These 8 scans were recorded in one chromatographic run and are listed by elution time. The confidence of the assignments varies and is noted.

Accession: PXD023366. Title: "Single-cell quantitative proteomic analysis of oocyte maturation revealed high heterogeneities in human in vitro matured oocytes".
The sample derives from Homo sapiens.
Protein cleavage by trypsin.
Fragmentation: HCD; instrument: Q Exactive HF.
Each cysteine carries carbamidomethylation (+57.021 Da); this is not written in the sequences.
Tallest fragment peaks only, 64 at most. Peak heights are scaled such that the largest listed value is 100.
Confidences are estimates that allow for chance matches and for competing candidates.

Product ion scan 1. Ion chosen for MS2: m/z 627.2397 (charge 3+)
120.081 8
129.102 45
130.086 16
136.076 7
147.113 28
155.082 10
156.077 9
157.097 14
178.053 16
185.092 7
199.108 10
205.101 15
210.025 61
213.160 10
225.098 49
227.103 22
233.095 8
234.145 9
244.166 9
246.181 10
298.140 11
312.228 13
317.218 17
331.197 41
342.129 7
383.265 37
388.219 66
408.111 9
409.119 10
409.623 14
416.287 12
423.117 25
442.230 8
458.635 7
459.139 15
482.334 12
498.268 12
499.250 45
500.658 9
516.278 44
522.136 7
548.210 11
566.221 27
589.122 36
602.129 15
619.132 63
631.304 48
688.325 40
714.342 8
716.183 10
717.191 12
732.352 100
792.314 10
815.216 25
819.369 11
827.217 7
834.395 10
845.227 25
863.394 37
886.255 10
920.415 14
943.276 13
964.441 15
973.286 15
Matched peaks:
y7: 732.35
y4: 388.22
b5: 619.13
b2: 225.10
y6: 631.30
y5-17: 499.25
y1-18: 129.10
y5: 516.28
y3: 331.20
y8: 863.39
y1: 147.11
b7: 845.23
b7(2+): 423.12
int PE: 227.10
y1-17: 130.09
int TM-28: 205.10
y9: 964.44
y3-18(2+): 157.10
y5-18: 498.27
int PEA: 298.14
int PE-28: 199.11
int GP: 155.08
b6: 716.18
y2: 234.15
int TM: 233.10
y7-18: 714.34
b7-18: 827.22
int DPE: 342.13
int SP: 185.09
b8(2+): 458.64
Top candidate: HSPEDPEATMTDQGPSK plus an iron(III) ion in place of three protons (+52.911 Da), site not determined, 90%
Organism: Homo sapiens

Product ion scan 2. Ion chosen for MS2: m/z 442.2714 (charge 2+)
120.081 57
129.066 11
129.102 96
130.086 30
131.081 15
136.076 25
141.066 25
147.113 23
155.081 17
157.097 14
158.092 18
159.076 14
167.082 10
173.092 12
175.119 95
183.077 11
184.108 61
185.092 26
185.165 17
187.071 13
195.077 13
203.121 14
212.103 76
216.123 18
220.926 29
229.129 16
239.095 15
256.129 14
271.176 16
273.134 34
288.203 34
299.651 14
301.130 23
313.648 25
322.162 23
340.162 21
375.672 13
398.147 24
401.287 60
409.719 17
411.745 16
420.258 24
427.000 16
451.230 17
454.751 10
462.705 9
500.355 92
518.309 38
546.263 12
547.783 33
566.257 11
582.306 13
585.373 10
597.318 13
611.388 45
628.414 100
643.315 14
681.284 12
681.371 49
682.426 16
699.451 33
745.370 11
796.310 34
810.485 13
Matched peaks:
y5: 628.41
y1: 175.12
y4: 500.36
y3: 401.29
y5-17: 611.39
y2: 288.20
y6: 699.45
b2: 185.09
y1-17: 158.09
y2-17: 271.18
y6-17: 682.43
a2: 157.10
b3: 256.13
b2-18: 167.08
Top candidate: TT(-18.01)AQVLIR, 45% or T(-18.01)TAQVLIR, 45%

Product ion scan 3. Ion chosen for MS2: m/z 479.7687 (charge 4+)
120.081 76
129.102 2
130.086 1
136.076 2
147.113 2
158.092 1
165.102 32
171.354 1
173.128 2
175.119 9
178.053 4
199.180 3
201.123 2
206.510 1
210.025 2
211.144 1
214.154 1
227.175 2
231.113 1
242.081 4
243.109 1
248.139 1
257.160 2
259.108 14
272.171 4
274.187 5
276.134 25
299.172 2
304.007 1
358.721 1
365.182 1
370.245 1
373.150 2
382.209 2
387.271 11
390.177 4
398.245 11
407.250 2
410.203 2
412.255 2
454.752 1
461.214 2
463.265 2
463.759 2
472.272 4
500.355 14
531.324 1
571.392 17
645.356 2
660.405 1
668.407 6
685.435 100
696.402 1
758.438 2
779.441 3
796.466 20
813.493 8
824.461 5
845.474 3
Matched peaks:
y1: 175.12
y7: 845.47
y6: 758.44
y5: 645.36
y4-18(2+): 257.16
y1-17: 158.09
y4: 531.32
Top candidate: ATVDLEVWRSLNDKLR isolated at M+1, 70%

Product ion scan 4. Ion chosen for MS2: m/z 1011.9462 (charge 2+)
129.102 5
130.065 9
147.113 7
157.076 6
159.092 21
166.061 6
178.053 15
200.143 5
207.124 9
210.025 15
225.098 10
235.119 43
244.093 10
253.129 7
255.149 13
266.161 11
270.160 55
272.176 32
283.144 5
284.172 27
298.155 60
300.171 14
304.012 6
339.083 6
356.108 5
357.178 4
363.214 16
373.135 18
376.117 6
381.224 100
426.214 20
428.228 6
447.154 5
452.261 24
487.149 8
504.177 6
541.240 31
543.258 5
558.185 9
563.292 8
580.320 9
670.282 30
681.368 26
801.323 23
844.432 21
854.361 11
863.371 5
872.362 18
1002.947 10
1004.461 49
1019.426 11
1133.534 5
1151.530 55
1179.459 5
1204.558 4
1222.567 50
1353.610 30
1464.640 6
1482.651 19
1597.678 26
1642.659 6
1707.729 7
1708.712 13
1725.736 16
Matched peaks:
y3: 381.22
b2-18: 298.16
y9: 1151.53
y10: 1222.57
y8: 1004.46
int PH: 235.12
b4-18: 541.24
y11: 1353.61
b5: 670.28
y2: 284.17
y6: 681.37
y4: 452.26
b6: 801.32
y7: 844.43
immonium W: 159.09
b3-18: 426.21
b7: 872.36
y3-18: 363.21
y2-18: 266.16
b8: 1019.43
y14(2+): 854.36
p-18(2+): 1002.95
int QD: 244.09
y5: 580.32
int PH-28: 207.12
y5-17: 563.29
y1: 147.11
y14: 1707.73
b13: 1642.66
y12: 1464.64
y1-18: 129.10
b9: 1179.46
y10-18: 1204.56
int LQD: 357.18
Top candidate: W(+15.99)LQDE(-18.01)MAFCYTQAPHK, 70% or WLQDE(-18.01)M(+15.99)AFCYTQAPHK, 20%
Organism: Homo sapiens

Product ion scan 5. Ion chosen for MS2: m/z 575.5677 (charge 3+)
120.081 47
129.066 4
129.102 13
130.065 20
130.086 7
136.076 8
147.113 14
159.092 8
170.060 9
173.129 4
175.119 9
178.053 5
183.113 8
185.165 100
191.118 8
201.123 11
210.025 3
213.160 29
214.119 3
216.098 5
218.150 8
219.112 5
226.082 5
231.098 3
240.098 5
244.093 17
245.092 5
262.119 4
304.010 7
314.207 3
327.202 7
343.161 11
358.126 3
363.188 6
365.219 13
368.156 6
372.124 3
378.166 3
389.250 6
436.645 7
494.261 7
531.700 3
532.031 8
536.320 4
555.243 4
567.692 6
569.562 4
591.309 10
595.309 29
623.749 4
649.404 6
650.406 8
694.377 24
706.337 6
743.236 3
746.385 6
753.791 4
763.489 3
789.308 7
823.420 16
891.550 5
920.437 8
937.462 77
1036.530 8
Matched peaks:
immonium F: 120.08
y5: 591.31
y1: 175.12
a2: 191.12
y13(2+): 789.31
y6: 706.34
y3: 389.25
b2: 219.11
y10(2+): 623.75
y12(2+): 753.79
p-18(3+): 569.56
b6: 743.24
Top candidate: FAMEPEEFDSDTLR and a potassium ion in place of a proton (+37.956 Da), position not fixed by the fragments, 75%

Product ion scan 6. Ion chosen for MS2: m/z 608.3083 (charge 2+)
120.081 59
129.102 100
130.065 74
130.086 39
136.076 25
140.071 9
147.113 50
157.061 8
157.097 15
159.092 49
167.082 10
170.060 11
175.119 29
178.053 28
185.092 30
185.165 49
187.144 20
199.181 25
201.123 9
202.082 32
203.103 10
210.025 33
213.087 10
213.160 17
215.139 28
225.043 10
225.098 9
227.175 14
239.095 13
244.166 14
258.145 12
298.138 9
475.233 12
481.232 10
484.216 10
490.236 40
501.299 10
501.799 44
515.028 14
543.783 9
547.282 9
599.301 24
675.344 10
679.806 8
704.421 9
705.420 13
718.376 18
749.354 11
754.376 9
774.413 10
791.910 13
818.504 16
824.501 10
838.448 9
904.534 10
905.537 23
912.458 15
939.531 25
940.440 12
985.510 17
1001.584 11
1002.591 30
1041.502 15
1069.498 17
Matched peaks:
y1-18: 129.10
immonium F: 120.08
y1: 147.11
immonium W: 159.09
y1-17: 130.09
p-18(2+): 599.30
y7: 985.51
b8: 1069.50
a8: 1041.50
b2-18: 213.09
a2: 203.10
y3: 484.22
y8(2+): 543.78
y2: 298.14
y6: 838.45
Top candidate: ETFQLIWEK with a sodium ion in place of a proton (+21.982 Da) (unlocalised), 90%
Organism: Homo sapiens

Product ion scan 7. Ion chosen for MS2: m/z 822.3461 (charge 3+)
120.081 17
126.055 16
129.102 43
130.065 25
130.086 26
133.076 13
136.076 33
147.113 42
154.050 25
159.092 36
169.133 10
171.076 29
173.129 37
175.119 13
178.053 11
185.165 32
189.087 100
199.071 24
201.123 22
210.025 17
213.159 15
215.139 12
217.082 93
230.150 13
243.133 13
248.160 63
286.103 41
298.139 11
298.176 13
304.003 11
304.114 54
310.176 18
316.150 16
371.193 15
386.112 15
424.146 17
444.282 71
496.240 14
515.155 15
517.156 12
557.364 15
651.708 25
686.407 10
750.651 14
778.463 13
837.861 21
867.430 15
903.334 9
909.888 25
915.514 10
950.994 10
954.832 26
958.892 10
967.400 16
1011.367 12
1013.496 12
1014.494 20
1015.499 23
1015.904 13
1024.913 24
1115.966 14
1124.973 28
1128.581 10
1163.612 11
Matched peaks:
a2: 189.09
b2: 217.08
y4: 444.28
y2: 248.16
b3: 304.11
y1-18: 129.10
y1: 147.11
b3-18: 286.10
int SL-28: 173.13
immonium W: 159.09
immonium Y: 136.08
y19(2+): 1124.97
y1-17: 130.09
y15(2+): 909.89
y17(2+): 1024.91
b2-18: 199.07
int SL: 201.12
y13(2+): 837.86
y16(2+): 967.40
int SLD: 316.15
y5: 557.36
int QEL: 371.19
y19-18(2+): 1115.97
y17-18(2+): 1015.90
y2-18: 230.15
int EL: 243.13
int PVT: 298.18
int EL-28: 215.14
y9: 1163.61
int SLD-18: 298.14
y16-17(2+): 958.89
y6: 686.41
Top candidate: SESLDDGSPCTDWYQELPVTK plus a potassium ion in place of a proton (+37.956 Da), site not determined, 90%
Organism: Homo sapiens

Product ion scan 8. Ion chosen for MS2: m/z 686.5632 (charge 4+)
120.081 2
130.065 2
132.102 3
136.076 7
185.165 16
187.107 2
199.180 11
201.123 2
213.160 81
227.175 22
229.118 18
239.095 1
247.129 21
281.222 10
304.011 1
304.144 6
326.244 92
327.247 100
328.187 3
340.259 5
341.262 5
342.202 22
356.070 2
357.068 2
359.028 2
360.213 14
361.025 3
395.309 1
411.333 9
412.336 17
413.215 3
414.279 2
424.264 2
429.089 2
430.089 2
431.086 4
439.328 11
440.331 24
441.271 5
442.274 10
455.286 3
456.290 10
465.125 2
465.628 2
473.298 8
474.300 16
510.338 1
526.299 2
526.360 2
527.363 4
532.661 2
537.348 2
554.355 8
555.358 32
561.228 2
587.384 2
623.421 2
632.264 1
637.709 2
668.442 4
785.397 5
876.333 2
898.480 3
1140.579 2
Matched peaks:
immonium Y: 136.08
b2: 304.14
y6: 785.40
y3: 413.22
y7: 898.48
b7(2+)+i: 465.63
b7(2+): 465.13
y9: 1140.58
b4: 561.23
b10-18(2+): 637.71
y4: 526.30
b5: 632.26
Top candidate: RM(+15.99)PCAEDYLSVVLNQLCVLHEK and an iron(III) ion in place of three protons (+52.911 Da), position not fixed by the fragments, 40%